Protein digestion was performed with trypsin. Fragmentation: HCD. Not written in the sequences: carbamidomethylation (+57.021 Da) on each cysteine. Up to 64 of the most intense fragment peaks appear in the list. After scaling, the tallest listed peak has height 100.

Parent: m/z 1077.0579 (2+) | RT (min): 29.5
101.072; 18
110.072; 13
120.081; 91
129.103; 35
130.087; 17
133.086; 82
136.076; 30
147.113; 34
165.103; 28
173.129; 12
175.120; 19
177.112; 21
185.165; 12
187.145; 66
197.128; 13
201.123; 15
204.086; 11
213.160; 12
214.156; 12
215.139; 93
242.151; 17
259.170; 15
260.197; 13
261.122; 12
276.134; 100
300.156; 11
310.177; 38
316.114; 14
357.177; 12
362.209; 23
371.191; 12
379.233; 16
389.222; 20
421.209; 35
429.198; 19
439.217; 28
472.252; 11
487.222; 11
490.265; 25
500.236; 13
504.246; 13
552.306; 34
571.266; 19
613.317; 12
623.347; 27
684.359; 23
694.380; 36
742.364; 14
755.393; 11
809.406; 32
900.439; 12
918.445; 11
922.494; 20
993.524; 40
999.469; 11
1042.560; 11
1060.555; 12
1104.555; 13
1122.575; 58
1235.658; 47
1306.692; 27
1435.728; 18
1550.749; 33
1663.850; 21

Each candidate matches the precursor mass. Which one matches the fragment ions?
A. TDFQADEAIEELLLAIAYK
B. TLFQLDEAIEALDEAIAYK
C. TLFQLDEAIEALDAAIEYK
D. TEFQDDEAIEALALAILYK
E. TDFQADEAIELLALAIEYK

Result: C, TLFQLDEAIEALDAAIEYK.

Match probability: 99%
Identified fragments:
m/z 147.113: y1 +K
m/z 310.177: y2 +Y
m/z 439.217: y3 +E
m/z 552.306: y4 +I
m/z 623.347: y5 +A
m/z 694.380: y6 +A
m/z 809.406: y7 +D
m/z 922.494: y8 +L
m/z 993.524: y9 +A
m/z 1122.575: y10 +E
m/z 1235.658: y11 +I
m/z 1306.692: y12 +A
m/z 1435.728: y13 +E
m/z 1550.749: y14 +D
m/z 1663.850: y15 +L
m/z 215.139: b2 +TL
m/z 362.209: b3 +F
m/z 490.265: b4 +Q
m/z 918.445: b8
m/z 129.103: y1-18
m/z 130.087: y1-17
m/z 421.209: y3-18
m/z 1104.555: y10-18
m/z 197.128: b2-18
m/z 472.252: b4-18
m/z 900.439: b8-18
m/z 187.145: a2
m/z 214.156: internal QL-28
m/z 242.151: internal QL
m/z 276.134: internal FQ
m/z 300.156: internal ALD
m/z 316.114: internal DEA
m/z 357.177: internal QLD
m/z 371.191: internal ALDA
m/z 389.222: internal LFQ
m/z 429.198: internal LDEA
m/z 504.246: internal FQLD
m/z 101.072: immonium Q
m/z 120.081: immonium F
m/z 136.076: immonium Y